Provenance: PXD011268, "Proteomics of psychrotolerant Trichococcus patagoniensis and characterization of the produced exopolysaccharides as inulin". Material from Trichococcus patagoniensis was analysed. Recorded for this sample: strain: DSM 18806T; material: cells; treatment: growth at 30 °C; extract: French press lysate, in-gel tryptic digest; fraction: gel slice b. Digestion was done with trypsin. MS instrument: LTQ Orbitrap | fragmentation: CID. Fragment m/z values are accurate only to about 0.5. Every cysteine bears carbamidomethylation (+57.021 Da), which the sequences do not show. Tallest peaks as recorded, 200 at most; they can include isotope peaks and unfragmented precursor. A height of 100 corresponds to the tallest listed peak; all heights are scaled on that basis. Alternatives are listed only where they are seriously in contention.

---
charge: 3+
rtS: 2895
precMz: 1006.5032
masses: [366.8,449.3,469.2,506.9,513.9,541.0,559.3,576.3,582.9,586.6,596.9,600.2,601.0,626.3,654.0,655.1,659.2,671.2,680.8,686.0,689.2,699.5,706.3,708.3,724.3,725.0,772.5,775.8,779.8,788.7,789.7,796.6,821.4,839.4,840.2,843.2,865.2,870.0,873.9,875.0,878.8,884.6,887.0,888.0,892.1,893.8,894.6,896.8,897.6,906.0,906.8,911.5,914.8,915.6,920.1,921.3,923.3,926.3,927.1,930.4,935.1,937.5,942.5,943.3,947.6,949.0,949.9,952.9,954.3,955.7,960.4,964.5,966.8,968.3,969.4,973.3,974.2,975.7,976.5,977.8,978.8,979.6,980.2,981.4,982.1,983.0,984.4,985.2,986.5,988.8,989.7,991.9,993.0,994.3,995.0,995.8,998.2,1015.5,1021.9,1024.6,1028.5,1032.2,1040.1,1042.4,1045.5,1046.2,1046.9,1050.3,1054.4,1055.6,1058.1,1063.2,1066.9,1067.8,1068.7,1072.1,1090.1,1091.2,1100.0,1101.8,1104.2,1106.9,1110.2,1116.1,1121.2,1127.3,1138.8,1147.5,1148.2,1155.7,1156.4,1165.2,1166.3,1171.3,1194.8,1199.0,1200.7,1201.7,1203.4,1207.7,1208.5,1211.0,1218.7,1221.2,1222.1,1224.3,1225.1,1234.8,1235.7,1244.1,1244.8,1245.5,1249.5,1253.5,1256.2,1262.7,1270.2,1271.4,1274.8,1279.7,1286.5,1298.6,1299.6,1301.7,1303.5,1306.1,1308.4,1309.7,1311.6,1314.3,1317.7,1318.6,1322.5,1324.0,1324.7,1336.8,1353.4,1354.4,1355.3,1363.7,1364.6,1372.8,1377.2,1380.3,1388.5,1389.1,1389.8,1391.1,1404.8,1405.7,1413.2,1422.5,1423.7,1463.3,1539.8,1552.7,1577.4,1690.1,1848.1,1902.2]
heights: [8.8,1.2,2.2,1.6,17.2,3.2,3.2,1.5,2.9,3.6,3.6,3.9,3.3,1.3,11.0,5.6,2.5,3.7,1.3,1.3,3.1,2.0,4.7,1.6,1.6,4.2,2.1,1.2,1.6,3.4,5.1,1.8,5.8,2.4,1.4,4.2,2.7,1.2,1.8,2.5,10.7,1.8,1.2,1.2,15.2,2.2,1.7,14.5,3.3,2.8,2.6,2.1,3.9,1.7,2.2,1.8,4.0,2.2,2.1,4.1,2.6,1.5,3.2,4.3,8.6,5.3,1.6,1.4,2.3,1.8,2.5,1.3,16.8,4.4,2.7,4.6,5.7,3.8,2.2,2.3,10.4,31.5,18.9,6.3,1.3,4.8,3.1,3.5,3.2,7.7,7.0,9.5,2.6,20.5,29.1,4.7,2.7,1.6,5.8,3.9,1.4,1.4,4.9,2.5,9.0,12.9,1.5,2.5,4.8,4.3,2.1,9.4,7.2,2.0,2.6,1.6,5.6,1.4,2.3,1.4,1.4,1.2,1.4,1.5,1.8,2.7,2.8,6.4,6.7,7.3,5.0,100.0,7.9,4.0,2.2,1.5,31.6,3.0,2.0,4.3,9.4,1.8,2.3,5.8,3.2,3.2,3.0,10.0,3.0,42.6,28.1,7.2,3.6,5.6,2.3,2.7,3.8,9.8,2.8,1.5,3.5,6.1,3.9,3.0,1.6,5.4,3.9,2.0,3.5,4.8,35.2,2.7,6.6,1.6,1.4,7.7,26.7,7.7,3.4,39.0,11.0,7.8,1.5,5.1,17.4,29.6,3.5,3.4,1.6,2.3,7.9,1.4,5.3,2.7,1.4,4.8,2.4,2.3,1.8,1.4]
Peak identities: 559.3 y5+, 706.3 y6+, 821.4 y7+, 878.8 y25+++, 947.6 b19-H2O++, 966.8 y18++, 1165.2 y22++, 1200.7 y23++, 1207.7 y11+, 1244.1 y24++, 1317.7 y25++, 1353.4 y26++, 1363.7 b27-H2O++, 1389.1 y27++, 1423.7 y13+, 1552.7 y14+
Sequence: QIAAM[+15.9949]SAPVISSVGHETDTTLADFVADVR, probability 99%
Elemental formula: C129H209N35O46S
Calculated mass: 3016.4812 Da
Intensity explained: 31%
Backbone bonds with an ion: 13 of 28
Observed mass: 3016.488 Da
Residues whose order the peaks leave open: Q1-I2, P8-S11, S12-H15, T17-D18, T19-A22, V25-R29